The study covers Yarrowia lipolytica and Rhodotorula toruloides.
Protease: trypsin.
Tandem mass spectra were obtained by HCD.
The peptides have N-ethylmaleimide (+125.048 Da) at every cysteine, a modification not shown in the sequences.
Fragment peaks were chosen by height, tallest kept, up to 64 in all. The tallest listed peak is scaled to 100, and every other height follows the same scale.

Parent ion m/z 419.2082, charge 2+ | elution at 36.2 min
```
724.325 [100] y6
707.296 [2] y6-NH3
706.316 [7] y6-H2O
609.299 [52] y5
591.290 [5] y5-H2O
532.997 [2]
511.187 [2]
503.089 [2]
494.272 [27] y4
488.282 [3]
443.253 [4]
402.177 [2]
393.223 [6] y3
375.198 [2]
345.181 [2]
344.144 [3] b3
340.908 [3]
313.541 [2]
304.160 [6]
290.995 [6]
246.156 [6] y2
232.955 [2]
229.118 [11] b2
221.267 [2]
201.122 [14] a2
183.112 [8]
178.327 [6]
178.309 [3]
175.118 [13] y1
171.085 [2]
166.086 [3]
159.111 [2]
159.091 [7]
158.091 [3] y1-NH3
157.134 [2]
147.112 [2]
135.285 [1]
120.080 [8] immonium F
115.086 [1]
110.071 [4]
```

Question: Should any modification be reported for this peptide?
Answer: No, none to report.

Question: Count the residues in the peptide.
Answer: Length: 7 residues.

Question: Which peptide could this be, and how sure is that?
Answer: IDDTFAR
Match probability: 99%

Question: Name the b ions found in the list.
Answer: b2 and b3.

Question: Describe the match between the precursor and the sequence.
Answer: Against the calculated m/z of 419.2087, the error is -1.2 ppm.

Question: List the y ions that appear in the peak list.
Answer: y1, y2, y3, y4, y5 and y6.

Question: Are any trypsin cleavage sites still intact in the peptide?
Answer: There are none.